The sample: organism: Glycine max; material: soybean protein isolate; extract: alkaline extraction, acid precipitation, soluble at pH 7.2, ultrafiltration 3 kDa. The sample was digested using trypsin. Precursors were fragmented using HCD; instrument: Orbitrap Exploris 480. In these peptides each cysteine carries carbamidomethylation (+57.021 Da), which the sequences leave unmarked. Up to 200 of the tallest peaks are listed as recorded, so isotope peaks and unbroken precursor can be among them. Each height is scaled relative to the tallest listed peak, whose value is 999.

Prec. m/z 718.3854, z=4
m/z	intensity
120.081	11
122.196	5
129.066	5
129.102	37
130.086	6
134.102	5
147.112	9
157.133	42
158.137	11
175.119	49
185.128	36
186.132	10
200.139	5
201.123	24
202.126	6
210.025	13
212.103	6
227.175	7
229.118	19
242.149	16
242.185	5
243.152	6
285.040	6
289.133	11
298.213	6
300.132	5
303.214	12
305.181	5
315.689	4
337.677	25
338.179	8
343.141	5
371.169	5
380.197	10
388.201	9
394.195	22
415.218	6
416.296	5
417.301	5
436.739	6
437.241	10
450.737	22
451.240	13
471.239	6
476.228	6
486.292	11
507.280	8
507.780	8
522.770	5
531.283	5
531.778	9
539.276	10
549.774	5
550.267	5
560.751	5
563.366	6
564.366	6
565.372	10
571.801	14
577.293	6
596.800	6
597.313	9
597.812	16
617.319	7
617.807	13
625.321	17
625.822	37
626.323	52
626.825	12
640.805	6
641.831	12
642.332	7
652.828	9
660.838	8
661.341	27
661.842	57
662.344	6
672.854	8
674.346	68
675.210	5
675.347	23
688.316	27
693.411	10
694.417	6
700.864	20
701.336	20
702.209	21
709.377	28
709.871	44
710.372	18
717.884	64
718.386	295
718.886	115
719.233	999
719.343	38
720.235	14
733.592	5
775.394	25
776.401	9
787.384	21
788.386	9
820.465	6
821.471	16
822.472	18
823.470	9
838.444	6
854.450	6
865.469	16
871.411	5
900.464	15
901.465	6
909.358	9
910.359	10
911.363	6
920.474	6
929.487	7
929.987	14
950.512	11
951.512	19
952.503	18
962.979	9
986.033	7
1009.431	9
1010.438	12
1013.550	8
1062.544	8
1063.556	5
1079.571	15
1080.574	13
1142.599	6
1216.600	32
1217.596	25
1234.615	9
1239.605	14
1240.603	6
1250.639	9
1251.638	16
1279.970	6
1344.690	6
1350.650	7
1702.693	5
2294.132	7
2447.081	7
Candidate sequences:
- ALNDHHVLLEGTLLKPNMVTPGSQSAK (very high, 99%)
PTMs: none; Elemental formula: C125H208N36O39S; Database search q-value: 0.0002; Neutral mass: 2869.512 Da; Order not fixed by the main ion series: A1-L2, N3-H6, G11-L14, P16-V19, G22-Q24, S25-A26
Assigned peaks:
- 718.386: parent⁴⁺
- 674.346: y7
- 157.133: a2
- 129.102: y1-H2O
- 185.128: b2
- 1216.600: y12
- 688.316: b6
- 775.394: y8
- 337.677: y7²⁺
- 1217.596: y12+i
- 201.123: y2-NH3
- 675.347: y7+i
- 450.737: b8²⁺
- 394.195: b7²⁺
- 787.384: b7
- 900.464: b8
- 929.987: y18²⁺+i
- 571.801: b10²⁺
- 451.240: b8²⁺+i
- 641.831: b12-H2O²⁺
- 158.137: a2+i
- 186.132: b2+i
- 788.386: b7+i
- 776.401: y8+i
- 147.112: y1
- 388.201: y8²⁺
- 507.780: b9²⁺+i
- 507.280: b9²⁺
- 672.854: y13²⁺
- 338.179: y7²⁺+i
- 1013.550: b9
- 642.332: b12-H2O²⁺+i
- 929.487: y18²⁺
- 986.033: y19²⁺
- 577.293: y6
- 471.239: internal KPNM
- 1344.690: y13
- 1142.599: b10
- 130.086: y1-NH3
- 901.465: b8+i
- 202.126: y2-NH3+i
- 200.139: y2-H2O
- 305.181: y3
- 343.141: internal PNM